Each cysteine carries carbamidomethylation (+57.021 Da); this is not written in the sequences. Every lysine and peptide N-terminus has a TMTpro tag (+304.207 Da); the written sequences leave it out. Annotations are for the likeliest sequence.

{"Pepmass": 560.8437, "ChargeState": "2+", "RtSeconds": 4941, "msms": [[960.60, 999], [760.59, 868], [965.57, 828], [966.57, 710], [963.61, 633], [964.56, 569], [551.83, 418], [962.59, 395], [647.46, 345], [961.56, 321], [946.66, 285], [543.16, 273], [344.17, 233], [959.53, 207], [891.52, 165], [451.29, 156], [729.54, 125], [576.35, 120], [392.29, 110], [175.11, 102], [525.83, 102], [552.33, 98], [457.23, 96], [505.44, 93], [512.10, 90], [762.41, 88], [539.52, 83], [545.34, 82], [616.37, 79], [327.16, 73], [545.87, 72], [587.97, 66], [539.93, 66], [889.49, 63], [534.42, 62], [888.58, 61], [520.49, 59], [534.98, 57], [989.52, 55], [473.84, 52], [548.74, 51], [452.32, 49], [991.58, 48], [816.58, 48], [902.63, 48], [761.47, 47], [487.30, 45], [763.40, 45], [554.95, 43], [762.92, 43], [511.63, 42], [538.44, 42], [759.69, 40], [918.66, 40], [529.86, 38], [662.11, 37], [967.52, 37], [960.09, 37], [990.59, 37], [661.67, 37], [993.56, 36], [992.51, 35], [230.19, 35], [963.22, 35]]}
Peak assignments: 760.59 [b5]; 551.83 [precursor-H2O 2+]; 647.46 [b4]; 946.66 [b6]; 344.17 [y2-NH3]; 729.54 [y6]; 576.35 [b3]; 392.29 [b1]; 175.11 [y1]; 457.23 [y3-NH3]; 505.44 [b2]; 545.34 [y4]; 616.37 [y5]; 761.47 [b5 isotope]; 487.30 [b2-H2O]; 918.66 [a6]
Best hit: SLAALWR
Estimated confidence: secure
Mods: only the fixed ones | Molecular formula: C46[13C]7H86N12[15N]2O12 | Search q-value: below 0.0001 | Measured neutral mass: 1119.673 Da

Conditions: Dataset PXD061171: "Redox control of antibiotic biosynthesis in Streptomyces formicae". This sample is of Streptomyces formicae origin. The sample: material: whole-cell biomass; medium: SFM agar; time: 5 days growth. The protease used was trypsin. Instrument: Orbitrap Eclipse (fragmentation by CID). Fragment masses are of low resolution, good to about 0.5 m/z.